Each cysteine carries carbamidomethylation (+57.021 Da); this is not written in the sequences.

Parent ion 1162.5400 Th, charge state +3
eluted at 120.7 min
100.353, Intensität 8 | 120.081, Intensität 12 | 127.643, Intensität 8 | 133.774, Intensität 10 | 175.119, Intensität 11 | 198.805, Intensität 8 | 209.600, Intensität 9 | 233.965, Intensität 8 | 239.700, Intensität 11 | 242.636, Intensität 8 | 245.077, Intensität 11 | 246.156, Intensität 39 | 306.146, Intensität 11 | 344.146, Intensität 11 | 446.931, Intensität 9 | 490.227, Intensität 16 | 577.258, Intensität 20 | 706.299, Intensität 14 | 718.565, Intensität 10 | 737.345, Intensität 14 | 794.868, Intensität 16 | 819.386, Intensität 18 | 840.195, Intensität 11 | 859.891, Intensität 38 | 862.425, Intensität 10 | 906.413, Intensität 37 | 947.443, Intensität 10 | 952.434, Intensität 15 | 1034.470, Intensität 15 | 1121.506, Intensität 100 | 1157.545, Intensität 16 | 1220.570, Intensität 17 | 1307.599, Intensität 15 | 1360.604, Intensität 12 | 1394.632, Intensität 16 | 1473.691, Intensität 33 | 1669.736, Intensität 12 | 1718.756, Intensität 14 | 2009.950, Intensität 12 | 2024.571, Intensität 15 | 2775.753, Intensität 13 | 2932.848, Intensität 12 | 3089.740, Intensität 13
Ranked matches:
- SAFLSQRYYEDLDEVSSTSSVSQSLESEDAR, probability 0.90
Molecular formula: C146H225N39O60
Theoretical neutral mass: 3484.5754 Da
Mass error: +6.5 ppm
Explained intensity: 65%
Species: Homo sapiens
Annotated peaks: 1121.506 (y10) | 246.156 (y2) | 906.413 (y8) | 1473.691 (b12) | 577.258 (y5) | 819.386 (y7) | 1220.570 (y11) | 794.868 (b13(2+)) | 490.227 (y4) | 1394.632 (y13) | 1034.470 (y9) | 1307.599 (y12) | 952.434 (b16(2+)) | 737.345 (b12(2+)) | 706.299 (y6) | 1669.736 (y16) | 1360.604 (b11) | 120.081 (immonium F) | 344.146 (internal DLD) | 306.146 (b3) | 245.077 (internal ED) | 175.119 (y1)

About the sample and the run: Taxonomy: Homo sapiens. The sample: strain: K562; material: cytoplasmic fraction; extract: total protein; method: nanoLC-MS/MS Q Exactive Plus, data-dependent. Cleaved with trypsin. The peptide ions were fragmented by HCD.